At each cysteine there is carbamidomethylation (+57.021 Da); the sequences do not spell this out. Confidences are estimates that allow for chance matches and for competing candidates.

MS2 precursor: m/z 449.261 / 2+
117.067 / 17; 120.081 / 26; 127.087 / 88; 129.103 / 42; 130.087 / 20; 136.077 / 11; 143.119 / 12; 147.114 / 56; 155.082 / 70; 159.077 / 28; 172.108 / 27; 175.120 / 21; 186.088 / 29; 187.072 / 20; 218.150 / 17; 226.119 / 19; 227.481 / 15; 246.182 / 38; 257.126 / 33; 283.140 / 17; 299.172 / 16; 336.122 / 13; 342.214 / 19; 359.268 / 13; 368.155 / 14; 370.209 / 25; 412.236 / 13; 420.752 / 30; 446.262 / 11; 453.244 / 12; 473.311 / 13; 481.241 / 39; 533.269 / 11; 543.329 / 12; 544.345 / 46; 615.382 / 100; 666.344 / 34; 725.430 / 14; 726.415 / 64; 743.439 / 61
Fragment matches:
  147.11 y1
  246.18 y2
  359.27 y3
  473.31 y4
  544.35 y5
  615.38 y6
  743.44 y7
  420.75 y8^2
  155.08 b2
  283.14 b3
  129.10 y1-H2O
  130.09 y1-NH3
  726.42 y7-NH3
  412.24 y8-NH3^2
  127.09 a2
  186.09 int(AN)
  226.12 int(PQ)
  257.13 int(AAN)
  299.17 int(ANI)
  370.21 int(AANI)
Proposed sequence: GPQAANIVK (99%)
Mods: none | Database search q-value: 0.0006 | Measured neutral mass: 896.507 Da

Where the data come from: The protease here was trypsin. MS2 spectra: HCD, acquired on Q Exactive HF.